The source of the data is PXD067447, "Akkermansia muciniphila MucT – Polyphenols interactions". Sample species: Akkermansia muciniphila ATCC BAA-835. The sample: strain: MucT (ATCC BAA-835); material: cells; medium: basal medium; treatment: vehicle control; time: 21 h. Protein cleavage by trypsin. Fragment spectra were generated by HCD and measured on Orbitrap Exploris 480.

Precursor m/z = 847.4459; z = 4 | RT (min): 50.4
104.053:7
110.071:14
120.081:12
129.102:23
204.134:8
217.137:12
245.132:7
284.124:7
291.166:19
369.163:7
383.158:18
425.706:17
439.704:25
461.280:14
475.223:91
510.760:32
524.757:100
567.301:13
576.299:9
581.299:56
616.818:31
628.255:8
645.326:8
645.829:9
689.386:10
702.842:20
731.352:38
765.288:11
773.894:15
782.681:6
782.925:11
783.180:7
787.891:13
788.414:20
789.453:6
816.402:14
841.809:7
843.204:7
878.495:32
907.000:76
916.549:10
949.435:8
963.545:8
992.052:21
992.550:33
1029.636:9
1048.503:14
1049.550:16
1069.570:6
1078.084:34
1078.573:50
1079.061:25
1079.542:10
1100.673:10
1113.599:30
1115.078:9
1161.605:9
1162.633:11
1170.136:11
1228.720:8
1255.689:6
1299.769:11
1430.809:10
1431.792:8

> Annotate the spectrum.
204.134: y2+ +GK
291.166: y3+ +S
461.280: y5+ +AV
576.299: y6+ +D
689.386: y7+ +L
916.549: y9+ +KV
1029.636: y10+ +L
1100.673: y11+ +A
1228.720: y12+ +Q
1299.769: y13+ +A
1430.809: y14+ +M
878.495: y17++ +PEV
907.000: y18++ +G
963.545: y19++ +I
992.052: y20++ +G
1049.550: y21++ +D
1078.084: y22++ +G
1113.599: y23++ +A
1170.136: y24++ +L
628.255: b5+
383.158: b6++ +H
439.704: b7++ +I
949.435: b8+ +A
475.223: b8++
1048.503: b9+ +V
524.757: b9++
1161.605: b10+ +L
581.299: b10++
616.818: b11++ +A
645.326: b12++ +G
702.842: b13++ +D
731.352: b14++ +G
787.891: b15++ +I
816.402: b16++ +G
129.102: y1-H2O+
1069.570: y22-NH3++
843.204: precursor-NH3++++
284.124: int. GPE
104.053: imm M
110.071: imm H
645.829: b12++ isotope
992.550: y20++ isotope

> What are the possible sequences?
SEHHHHIAVLAGDGIGPEVMAQALKVLDAVSGK - very high

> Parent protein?
3-isopropylmalate dehydrogenase (leuB, B2UQ84), residues 2 to 34.